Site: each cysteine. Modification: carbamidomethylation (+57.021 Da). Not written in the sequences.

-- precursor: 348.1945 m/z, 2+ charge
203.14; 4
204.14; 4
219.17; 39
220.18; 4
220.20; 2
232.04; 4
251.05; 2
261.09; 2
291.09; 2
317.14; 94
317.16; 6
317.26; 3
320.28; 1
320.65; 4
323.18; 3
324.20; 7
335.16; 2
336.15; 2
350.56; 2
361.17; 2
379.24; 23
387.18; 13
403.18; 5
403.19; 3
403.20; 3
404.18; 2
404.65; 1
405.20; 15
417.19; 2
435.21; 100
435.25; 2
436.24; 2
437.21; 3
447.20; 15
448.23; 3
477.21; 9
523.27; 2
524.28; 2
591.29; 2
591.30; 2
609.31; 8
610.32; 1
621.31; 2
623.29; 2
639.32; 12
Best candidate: KIHPGGS, probability 35%; or none of these, probability 65%
Marked peaks:
317.14 → y4+
379.24 → b3+

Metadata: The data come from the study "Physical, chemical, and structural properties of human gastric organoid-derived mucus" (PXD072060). The study's record names Homo sapiens and Sus scrofa domesticus. Proteins were proteolysed with trypsin. The instrument used was Bruker Daltonics timsTOF series.